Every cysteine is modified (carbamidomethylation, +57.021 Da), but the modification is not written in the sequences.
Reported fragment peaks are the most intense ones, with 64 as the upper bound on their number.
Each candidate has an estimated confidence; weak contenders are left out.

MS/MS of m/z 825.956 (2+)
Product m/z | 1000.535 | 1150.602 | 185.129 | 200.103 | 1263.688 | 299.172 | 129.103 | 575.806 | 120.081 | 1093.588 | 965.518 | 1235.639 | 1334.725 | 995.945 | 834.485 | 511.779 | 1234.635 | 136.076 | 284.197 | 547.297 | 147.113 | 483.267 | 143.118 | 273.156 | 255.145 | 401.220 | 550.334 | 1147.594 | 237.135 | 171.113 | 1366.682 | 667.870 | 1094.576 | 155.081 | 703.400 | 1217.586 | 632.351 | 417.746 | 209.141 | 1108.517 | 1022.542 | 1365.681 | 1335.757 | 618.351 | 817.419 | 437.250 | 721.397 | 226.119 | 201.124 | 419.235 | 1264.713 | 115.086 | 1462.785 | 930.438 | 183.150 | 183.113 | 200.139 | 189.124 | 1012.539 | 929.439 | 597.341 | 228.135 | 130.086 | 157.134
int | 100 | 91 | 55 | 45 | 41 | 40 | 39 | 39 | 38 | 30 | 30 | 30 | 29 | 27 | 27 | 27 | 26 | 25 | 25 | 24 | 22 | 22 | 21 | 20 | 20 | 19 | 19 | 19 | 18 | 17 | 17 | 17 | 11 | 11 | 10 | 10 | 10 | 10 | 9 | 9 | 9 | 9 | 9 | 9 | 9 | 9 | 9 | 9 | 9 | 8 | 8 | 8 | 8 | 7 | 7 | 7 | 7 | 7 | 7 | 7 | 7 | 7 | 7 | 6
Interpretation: HVTVIGGGLMGAGIAQVA, firm
Mods: none; Theoretical neutral mass: 1649.8923 Da; Matched intensity: 45%; Backbone bonds with an ion: 12 of 17; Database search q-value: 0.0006; Protein's organism: Mus musculus; Observed mass: 1649.897 Da; Specificity: one end was not made by the enzyme; Residues the ladder does not order: H1-V2, T3-V4, V17-A18
Marked peaks: 189.124 [y2 +VA] | 817.419 [y9] | 237.135 [b2 +HV] | 437.250 [b4 +TV] | 550.334 [b5 +I] | 721.397 [b8 +GGG] | 834.485 [b9 +L] | 417.746 [b9²⁺] | 965.518 [b10 +M] | 483.267 [b10²⁺] | 1022.542 [b11 +G] | 511.779 [b11²⁺] | 1093.588 [b12 +A] | 547.297 [b12²⁺] | 1150.602 [b13 +G] | 575.806 [b13²⁺] | 1263.688 [b14 +I] | 632.351 [b14²⁺] | 1334.725 [b15 +A] | 667.870 [b15²⁺] | 1462.785 [b16 +Q] | 171.113 [y2-H2O] | 299.172 [y3-H2O] | 419.235 [b4-H2O] | 703.400 [b8-H2O] | 209.141 [a2] | 228.135 [int. IGG]

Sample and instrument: In terms of species, the sample is from Mus musculus. Experimental condition: material: primary hepatocytes; genotype: liver-specific Cluh knockout. Digest: trypsin. Instrument: Q Exactive; fragmentation: HCD.